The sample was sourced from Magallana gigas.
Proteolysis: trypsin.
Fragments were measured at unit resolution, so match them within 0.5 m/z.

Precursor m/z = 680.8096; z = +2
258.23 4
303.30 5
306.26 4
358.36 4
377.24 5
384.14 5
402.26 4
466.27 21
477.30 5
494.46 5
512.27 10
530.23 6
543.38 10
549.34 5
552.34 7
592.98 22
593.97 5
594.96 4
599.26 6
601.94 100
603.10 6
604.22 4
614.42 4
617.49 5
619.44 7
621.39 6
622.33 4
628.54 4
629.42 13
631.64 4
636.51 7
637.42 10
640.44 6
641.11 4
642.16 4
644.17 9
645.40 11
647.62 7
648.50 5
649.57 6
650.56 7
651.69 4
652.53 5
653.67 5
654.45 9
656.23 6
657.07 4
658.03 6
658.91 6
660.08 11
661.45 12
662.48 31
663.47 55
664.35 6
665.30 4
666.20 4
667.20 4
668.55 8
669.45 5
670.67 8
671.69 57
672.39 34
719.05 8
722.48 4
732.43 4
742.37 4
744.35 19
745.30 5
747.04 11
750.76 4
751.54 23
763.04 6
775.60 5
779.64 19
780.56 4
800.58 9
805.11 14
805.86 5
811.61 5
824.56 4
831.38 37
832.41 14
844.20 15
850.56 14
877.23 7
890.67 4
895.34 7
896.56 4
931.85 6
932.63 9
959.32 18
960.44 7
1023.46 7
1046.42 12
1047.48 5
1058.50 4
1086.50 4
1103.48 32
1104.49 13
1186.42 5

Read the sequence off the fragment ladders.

Precursor neutral mass is 1359.605 Da (m/z 680.8096, charge state 2+).

y ions: C-terminus first, starting mass water plus a proton (19.018):
y2 303.30: +284.28 = a gap that could be F + H, or H + M(+15.99), or K/Q + R
y3 466.27: +162.97 = Y
y4 629.42: +163.15 = Y
y5 744.35: +114.93 = D
y6 831.38: +87.03 = S
y7 959.32: +127.94 = K/Q
y8 1046.42: +87.10 = S
y9 1103.48: +57.06 = G
Difference between MH+ and the last y ion: 257.13 = a gap that could be A + W, or C(+57.02) + P, or E + K/Q, or R + T

b series, read from the N-terminus, starting from a proton (1.007):
b ion 258.23: +257.22 = a gap that could be A + W, or C(+57.02) + P, or E + K/Q, or R + T
b ion 402.26: +144.03 = a gap that could be G + S
b ion 530.23: +127.97 = K/Q
b ion 732.43: +202.20 = a gap that could be A + M, or D + S, or T + T
b ion 895.34: +162.91 = Y
b ion 1058.50: +163.16 = Y
b ion 1186.42: +127.92 = K/Q
Mass difference, last b ion to MH+ minus H2O: 156.18 = R

So far the sequence reads [257.22]GS(K/Q)SDYY(K/Q)R, with masses in place of the unread parts.

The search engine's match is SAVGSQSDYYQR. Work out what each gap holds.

Gap 257.22 -> SAV (257.138)
The whole peptide comes to 1359.606 Da, against 1359.605 measured.

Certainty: 99%
Peak assignments:
* 258.23 = b(3)
* 303.30 = y(2)
* 384.14 = b(5)-H2O
* 402.26 = b(5)
* 466.27 = y(3)
* 512.27 = b(6)-H2O
* 530.23 = b(6)
* 543.38 = y(9)-H2O²⁺
* 592.98 = y(10)-H2O²⁺
* 599.26 = b(7)-H2O
* 601.94 = y(10)²⁺
* 629.42 = y(4)
* 637.42 = y(11)²⁺
* 671.69 = p-H2O²⁺
* 732.43 = b(8)
* 744.35 = y(5)
* 745.30 = y(5) iso1
* 831.38 = y(6)
* 832.41 = y(6) iso1
* 895.34 = b(9)
* 959.32 = y(7)
* 960.44 = y(7) iso1
* 1046.42 = y(8)
* 1047.48 = y(8) iso1
* 1058.50 = b(10)
* 1086.50 = y(9)-NH3
* 1103.48 = y(9)
* 1104.49 = y(9) iso1
* 1186.42 = b(11)